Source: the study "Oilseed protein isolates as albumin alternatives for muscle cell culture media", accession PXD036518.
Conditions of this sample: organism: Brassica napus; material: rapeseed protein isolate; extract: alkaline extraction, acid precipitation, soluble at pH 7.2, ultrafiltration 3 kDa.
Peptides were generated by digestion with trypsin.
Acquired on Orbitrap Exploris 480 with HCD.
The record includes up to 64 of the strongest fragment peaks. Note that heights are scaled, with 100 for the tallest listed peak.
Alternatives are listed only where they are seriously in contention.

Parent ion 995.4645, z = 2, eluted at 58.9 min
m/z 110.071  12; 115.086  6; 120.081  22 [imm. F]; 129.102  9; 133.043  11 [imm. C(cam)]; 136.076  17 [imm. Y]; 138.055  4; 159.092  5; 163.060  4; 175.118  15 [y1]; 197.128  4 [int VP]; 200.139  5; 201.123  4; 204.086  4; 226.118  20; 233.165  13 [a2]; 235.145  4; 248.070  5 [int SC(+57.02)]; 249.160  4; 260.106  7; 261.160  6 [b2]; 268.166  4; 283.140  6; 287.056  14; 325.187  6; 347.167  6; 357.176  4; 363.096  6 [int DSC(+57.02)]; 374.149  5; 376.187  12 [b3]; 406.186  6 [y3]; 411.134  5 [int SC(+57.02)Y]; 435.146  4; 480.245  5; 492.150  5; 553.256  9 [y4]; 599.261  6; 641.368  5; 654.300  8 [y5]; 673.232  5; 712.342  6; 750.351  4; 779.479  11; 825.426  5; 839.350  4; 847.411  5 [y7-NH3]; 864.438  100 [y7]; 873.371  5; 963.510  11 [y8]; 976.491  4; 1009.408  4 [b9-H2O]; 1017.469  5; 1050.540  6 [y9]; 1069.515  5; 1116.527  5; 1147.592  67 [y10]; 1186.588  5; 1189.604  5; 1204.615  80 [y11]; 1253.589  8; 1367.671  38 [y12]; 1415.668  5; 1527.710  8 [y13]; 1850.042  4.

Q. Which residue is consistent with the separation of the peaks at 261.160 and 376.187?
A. Spacing 115.027 -> aspartate (D), residue mass 115.027.

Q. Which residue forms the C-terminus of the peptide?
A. Residue: arginine (R).

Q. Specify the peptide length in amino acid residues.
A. It contains 17 residues.

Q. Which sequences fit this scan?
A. IFDSC(+57.02)YGPSVPLTFC(+57.02)AR (firm, 99%)

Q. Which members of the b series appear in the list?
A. b2 and b3.

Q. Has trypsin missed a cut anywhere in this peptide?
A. None present.